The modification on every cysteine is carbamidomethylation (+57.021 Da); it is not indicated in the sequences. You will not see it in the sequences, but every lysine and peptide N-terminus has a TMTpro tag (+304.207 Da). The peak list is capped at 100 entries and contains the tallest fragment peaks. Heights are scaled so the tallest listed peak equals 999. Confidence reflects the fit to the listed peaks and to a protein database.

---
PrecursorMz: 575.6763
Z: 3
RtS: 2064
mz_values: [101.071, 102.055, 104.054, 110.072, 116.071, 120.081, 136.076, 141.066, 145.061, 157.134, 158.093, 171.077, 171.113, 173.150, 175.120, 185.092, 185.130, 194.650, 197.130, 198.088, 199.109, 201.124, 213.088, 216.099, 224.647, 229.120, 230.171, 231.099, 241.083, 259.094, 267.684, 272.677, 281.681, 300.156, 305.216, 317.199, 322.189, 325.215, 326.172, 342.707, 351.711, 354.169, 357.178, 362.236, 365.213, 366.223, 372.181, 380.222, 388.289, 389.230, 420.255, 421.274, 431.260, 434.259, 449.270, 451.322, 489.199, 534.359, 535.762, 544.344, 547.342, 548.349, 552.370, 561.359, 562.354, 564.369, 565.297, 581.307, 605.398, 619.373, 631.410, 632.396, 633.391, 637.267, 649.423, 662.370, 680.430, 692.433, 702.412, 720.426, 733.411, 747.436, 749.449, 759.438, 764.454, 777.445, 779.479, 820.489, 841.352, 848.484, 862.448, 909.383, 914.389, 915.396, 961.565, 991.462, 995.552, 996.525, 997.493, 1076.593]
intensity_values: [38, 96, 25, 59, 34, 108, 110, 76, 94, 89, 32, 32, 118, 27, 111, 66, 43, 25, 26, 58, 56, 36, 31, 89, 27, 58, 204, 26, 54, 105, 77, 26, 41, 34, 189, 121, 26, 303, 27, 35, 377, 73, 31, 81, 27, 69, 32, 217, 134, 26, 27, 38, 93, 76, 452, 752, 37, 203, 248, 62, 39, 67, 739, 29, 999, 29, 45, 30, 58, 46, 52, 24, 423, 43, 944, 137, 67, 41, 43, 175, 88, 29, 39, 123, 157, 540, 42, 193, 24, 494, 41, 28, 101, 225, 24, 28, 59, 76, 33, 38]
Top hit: GSLASGALDPTK
Posterior probability: 0.99
Modified residues: only the fixed ones
Formula: C63[13C]14H131N15[15N]4O24
Monoisotopic mass: 1723.9965 Da
Error: +6.1 ppm
Explained intensity: 67%
Bond coverage: 11 of 11
Species: Mus musculus
Precursor neutral mass: 1724.007 Da
Assignments: 451.322 y1, 552.370 y2, 649.423 y3, 325.215 y3++, 764.454 y4, 362.236 b1, 449.270 b2, 562.354 b3, 633.391 b4, 720.426 b5, 777.445 b6, 848.484 b7, 961.565 b8, 1076.593 b9, 267.684 y2-H2O++, 631.410 y3-H2O, 632.396 y3-NH3, 431.260 b2-H2O, 544.344 b3-H2O, 702.412 b5-H2O, 759.438 b6-H2O, 421.274 a2, 534.359 a3, 605.398 a4, 692.433 a5, 749.449 a6, 820.489 a7, 145.061 internal SG, 157.134 internal LA-CO, 171.113 internal PT-CO, 185.092 internal DP-CO, 185.130 internal LA, 198.088 internal ASG-H2O, 199.109 internal PT, 201.124 internal SL, 213.088 internal DP, 216.099 internal ASG, 229.120 internal LD, 300.156 internal ALD, 326.172 internal LDP, 357.178 internal GALD, 305.216 cleaved tag

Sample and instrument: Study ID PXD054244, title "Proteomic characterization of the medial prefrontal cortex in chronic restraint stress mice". The sample was sourced from Mus musculus. Sample conditions: material: medial prefrontal cortex. The protease here was trypsin. Instrument: Orbitrap Fusion Lumos.